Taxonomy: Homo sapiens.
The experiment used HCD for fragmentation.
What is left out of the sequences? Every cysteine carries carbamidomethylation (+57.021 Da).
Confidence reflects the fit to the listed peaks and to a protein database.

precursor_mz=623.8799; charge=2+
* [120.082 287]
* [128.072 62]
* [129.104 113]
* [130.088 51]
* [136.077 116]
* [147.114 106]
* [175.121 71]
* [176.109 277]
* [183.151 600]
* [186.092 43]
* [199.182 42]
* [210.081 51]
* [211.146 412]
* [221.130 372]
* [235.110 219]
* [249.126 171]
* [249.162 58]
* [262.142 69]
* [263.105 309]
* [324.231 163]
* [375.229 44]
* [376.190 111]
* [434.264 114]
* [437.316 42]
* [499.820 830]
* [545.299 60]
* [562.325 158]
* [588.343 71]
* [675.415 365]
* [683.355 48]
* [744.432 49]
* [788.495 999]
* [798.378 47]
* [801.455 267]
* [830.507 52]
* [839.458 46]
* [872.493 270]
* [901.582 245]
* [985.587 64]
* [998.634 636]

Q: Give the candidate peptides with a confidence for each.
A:
* FTPILLQSSLK, probability 99%

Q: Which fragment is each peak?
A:
immonium F 120.082
y1-H2O 129.104
y1-NH3 130.088
y1 147.114
PI-CO internal 183.151
PI internal 211.146
a2 221.130
b2 249.126
PIL internal 324.231
y4 434.264
PILL internal 437.316
y9++ 499.820
y5-NH3 545.299
y5 562.325
y6 675.415
y7 788.495
y8 901.582
y9 998.634

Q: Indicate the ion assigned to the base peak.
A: m/z 788.495 is y7: the last 7 residues (LLQSSLK), charge 1+.

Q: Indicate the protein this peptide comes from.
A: Cytoplasmic dynein 2 heavy chain 1 (DYNC2H1, Q8NCM8), residues 3817 to 3827.